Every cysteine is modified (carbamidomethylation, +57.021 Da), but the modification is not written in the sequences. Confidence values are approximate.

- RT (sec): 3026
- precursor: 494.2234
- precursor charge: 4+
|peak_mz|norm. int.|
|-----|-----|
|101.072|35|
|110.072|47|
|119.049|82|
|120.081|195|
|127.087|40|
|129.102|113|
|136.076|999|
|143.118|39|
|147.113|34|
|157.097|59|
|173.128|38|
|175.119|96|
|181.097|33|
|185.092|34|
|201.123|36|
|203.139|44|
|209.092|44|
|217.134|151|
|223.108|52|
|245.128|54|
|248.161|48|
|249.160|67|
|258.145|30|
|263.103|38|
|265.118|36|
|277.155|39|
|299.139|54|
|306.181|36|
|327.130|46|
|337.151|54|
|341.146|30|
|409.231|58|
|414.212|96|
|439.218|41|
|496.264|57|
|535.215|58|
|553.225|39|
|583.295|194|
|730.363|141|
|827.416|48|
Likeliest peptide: EPQDTYYYSPFSSPHR - fairly high
Modified residues: none
Molecular formula: C90H120N22O29
Share of listed intensity explained: 72%
Cleavages seen: 6 of 15
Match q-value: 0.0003
Protein match: Clusterin (CLU, Q29482)
Residues: 198-213
Taxon: Equus caballus
Measured neutral mass: 1972.864 Da
Assignments: y(1) 175.119 | y(3) 409.231 | y(4) 496.264 | y(5) 583.295 | y(6) 730.363 | y(7) 827.416 | y(7)²⁺ 414.212 | b(2)-H2O 209.092 | b(3)-H2O 337.151 | b(5)-H2O 553.225 | int. SP-CO 157.097 | int. SP 185.092 | int. PF-CO 217.134 | int. PF 245.128 | int. TY 265.118 | int. PQD 341.146 | imm. Q 101.072 | imm. H 110.072 | imm. F 120.081 | imm. Y 136.076

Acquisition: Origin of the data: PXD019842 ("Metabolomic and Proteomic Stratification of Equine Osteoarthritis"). Species of origin: Equus caballus. Sample details: material: synovial fluid; extract: ProteoMiner depleted. Proteolysis was carried out with trypsin. The data come from Q Exactive.